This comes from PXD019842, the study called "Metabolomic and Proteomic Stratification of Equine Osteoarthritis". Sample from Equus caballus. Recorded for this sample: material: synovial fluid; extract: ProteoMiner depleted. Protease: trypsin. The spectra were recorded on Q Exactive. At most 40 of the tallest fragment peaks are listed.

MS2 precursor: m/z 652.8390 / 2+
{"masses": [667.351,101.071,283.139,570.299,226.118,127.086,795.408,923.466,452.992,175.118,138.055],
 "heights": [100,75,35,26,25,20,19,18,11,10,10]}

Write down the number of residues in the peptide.
Peptide length = 12 residues.

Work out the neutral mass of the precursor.
The m/z less the proton mass (1.00728), all multiplied by 2, is 1303.663 Da.

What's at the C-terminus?
R = arginine.

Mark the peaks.
175.118: y1 +R | 570.299: y5 | 667.351: y6 +P | 795.408: y7 +Q | 923.466: y8 +Q | 283.139: b3 +GPQ | 127.086: a2 | 226.118: int(PQ) | 101.071: imm(Q)

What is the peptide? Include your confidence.
1. GPQVQQPPPSNR 99%

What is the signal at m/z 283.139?
The peak at m/z 283.139 is b3: the first 3 residues (GPQ), charge 1+.

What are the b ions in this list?
b3.

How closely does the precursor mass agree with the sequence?
The calculated m/z is 652.8389, so the error is +0.1 ppm.

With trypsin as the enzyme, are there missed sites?
No missed cleavages.